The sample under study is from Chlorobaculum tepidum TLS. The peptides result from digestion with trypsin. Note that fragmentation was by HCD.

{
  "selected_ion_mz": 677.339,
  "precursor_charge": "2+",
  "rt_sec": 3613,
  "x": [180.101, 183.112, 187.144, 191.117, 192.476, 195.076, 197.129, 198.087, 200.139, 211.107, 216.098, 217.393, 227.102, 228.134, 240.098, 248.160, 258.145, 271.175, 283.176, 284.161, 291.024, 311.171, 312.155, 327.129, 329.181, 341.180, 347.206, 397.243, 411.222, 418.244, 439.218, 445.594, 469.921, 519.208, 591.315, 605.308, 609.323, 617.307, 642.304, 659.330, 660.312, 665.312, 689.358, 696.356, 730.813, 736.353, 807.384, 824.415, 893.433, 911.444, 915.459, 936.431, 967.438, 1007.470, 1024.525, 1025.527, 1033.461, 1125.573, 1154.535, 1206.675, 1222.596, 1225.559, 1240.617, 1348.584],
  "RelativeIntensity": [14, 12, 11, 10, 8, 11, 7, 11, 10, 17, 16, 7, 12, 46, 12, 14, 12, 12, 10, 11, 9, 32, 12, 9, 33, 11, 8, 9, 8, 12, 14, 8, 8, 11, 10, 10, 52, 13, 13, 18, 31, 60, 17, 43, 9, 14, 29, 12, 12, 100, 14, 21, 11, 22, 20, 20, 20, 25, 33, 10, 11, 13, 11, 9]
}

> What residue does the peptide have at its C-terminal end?
K, lysine.

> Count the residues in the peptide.
12 residues in total.

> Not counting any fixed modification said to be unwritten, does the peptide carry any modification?
No, none.

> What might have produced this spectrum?
KAFAEAAPEYEK (0.99)

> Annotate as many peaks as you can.
b2-NH3	183.112
b2	200.139
y2-H2O	258.145
b3	347.206
b4	418.244
y3	439.218
int PEYE	519.208
y5	665.312
b7	689.358
y6	736.353
y7	807.384
b9	915.459
y8	936.431
y9	1007.470
y10	1154.535
y11	1225.559
Another precursor seems to contribute: INTISQSPTYTK [z=2] - b2 228.134, y2 248.160, b3 329.181, y3 411.222, y5 609.323, y6 696.356, y7 824.415, y8 911.444, y9 1024.525, y10 1125.573